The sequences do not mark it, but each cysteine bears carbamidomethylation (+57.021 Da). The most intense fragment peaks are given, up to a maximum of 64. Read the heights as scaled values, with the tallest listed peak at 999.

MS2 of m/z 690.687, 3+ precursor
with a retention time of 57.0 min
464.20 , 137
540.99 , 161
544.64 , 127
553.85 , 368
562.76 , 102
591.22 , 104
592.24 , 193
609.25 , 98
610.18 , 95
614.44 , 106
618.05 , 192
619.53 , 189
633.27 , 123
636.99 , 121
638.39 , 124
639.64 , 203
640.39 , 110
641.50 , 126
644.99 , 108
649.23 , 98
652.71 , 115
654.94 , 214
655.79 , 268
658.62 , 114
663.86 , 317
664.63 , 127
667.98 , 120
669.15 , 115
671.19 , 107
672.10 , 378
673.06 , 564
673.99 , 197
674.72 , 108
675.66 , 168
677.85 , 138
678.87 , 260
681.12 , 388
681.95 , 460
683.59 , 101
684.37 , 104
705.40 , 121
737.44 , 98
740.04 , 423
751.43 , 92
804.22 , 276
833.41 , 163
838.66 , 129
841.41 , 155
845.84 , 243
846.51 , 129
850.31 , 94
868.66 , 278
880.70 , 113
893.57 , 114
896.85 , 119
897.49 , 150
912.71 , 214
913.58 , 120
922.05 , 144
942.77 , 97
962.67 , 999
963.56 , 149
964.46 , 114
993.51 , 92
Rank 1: SQVHAASGAIALMQLQEGMK, 0.99
Elemental formula: C87H148N26O28S2
Monoisotopic mass: 2069.0398 Da
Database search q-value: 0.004
Fragment ions: 464.20 y4; 592.24 y5; 705.40 y6; 833.41 y7; 681.12 b7; 993.51 b11; 553.85 b12++; 619.53 b13++; 683.59 b14++; 740.04 b15++; 868.66 b17++; 962.67 b19++

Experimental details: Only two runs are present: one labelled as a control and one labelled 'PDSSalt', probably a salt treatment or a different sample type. The proteins had been digested by trypsin. How were the ions fragmented? By CID. Fragment tolerance: 0.5 m/z.